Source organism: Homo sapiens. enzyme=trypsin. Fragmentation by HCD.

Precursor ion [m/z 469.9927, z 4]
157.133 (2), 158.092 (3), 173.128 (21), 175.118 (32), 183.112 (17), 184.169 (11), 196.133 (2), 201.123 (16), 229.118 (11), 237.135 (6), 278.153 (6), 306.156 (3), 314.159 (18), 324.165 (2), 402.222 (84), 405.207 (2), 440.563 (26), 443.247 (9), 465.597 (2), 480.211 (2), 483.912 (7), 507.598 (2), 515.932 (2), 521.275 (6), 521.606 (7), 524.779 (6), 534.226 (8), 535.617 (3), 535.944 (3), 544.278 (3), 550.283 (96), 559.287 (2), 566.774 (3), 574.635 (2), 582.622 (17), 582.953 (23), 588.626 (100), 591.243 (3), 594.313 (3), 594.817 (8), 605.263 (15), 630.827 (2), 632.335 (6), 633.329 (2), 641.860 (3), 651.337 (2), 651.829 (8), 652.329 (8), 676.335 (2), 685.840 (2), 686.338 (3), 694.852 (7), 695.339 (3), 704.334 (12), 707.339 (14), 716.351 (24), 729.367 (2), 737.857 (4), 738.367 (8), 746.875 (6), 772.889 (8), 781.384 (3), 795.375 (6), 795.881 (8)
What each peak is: 175.12 [y1], 405.21 [y3], 632.34 [y5], 443.25 [y7^2], 524.78 [y8^2], 402.22 [y9^3], 440.56 [y10^3], 521.28 [y12^3], 550.28 [y13^3], 588.63 [y14^3], 229.12 [b2], 158.09 [y1-NH3], 594.31 [y9-NH3^2], 651.34 [y10-H2O^2], 651.83 [y10-NH3^2], 716.35 [y11-NH3^2], 772.89 [y12-NH3^2], 201.12 [a2], 521.61 [y12^3+i], 652.33 [y10-NH3^2+i]
Peptide matches:
- IDSIEDRYPRNLTER	very strong, 99%
Modifications: none
Formula: C79H129N25O28
Calculated mass: 1875.9439 Da
Backbone bonds with an ion: 10 of 14
Protein match: FAS-associated death domain protein (FADD, Q13158)
Protein positions: 126-140